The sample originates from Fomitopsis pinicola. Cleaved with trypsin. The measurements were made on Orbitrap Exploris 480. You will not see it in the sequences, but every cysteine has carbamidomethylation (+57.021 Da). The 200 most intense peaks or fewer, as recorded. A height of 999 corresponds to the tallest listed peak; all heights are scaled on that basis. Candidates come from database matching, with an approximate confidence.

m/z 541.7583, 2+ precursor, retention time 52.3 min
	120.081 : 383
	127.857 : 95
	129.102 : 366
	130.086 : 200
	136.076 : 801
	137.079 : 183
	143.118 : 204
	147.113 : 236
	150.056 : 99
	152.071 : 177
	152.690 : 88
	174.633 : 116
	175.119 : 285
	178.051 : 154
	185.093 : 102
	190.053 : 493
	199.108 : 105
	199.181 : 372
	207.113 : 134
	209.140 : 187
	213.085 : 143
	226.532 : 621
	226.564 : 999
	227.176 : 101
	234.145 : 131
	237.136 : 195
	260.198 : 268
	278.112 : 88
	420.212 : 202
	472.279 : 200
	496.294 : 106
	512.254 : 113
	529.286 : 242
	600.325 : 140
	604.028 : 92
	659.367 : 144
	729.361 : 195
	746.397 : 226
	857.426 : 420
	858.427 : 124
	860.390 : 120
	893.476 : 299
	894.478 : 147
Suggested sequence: (+42.01)-M(+15.99)FSYLAHR (0.99)
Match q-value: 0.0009; Measured neutral mass: 1081.502 Da; Order taken from the database: L5-H7
Peak annotations: immonium F 120.081, immonium Y 136.076, immonium Y 13C 137.079, y1 175.119, b1 190.053, y4 496.294, y5 659.367, y6-NH3 729.361, y6 746.397, y7 893.476, y7 13C 894.478